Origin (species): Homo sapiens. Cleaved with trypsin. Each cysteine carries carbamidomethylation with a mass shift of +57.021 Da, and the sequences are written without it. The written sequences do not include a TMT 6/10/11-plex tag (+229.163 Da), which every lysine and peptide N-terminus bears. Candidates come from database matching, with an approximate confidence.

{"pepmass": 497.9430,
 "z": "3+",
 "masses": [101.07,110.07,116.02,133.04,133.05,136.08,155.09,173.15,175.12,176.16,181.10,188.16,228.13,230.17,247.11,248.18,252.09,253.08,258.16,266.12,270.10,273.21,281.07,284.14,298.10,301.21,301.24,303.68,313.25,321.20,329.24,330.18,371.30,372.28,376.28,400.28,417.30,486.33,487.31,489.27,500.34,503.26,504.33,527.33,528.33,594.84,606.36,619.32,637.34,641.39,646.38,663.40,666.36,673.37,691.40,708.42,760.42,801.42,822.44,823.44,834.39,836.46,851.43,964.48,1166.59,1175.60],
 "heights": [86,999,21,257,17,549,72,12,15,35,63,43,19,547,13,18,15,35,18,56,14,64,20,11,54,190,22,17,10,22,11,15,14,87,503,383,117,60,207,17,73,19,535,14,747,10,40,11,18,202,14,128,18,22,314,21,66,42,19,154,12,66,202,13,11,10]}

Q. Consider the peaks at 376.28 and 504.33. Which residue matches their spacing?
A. Observed difference: 128.05. Matching residue: glutamine (Q). Residue mass: 128.06.

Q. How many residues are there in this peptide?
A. Peptide length = 8 residues.

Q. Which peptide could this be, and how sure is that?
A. AVQYCHQK (99%)

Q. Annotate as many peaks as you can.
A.
376.28 y1
504.33 y2
641.39 y3
321.20 y3++
801.42 y4
964.48 y5
301.21 b1
400.28 b2
528.33 b3
691.40 b4
851.43 b5
486.33 y2-H2O
487.31 y2-NH3
273.21 a1
372.28 a2
500.34 a3
663.40 a4
823.44 a5
228.13 internal VQ
266.12 internal HQ
270.10 internal CH-CO
298.10 internal CH
101.07 imm Q
110.07 imm H
133.04 imm C(cam)
136.08 imm Y
230.17 tag ion

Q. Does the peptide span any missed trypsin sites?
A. No.

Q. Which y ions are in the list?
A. y1, y2, y3, y4 and y5.

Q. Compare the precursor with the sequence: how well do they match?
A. The calculated m/z is 497.9429, so the error is +0.1 ppm.